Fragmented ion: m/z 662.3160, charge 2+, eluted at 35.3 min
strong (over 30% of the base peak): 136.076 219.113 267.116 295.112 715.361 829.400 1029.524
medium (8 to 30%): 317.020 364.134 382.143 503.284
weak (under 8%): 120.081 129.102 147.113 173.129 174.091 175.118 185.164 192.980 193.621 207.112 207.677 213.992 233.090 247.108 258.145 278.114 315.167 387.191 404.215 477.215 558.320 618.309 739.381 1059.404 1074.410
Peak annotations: y6 (715.361); a2 (267.116); y9 (1029.524); y7 (829.400); imm(Y) (136.076); b2 (295.112); b3-H2O (364.134); b3 (382.143); y4 (503.284); y3 (404.215); y1-H2O (129.102); b4-H2O (477.215); y5 (618.309); y2-H2O (258.145); y3-NH3 (387.191); y1 (147.113); internal-SLN (315.167)
First choice: YMSLNPDVQEK (99%)
Modifications: none | Chemical formula: C57H90N14O20S | Precursor error: -0.2 ppm | Matched intensity: 71% | Protein match: Cytochrome P450 2U1 (CYP2U1, Q7Z449) | Position in protein: 367-377 | Neutral mass: 1322.617 Da | Stretches of unproven order: Y1-M2, Q9-E10

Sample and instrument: The sample analysed here came from Homo sapiens. Fragment ions were generated by HCD.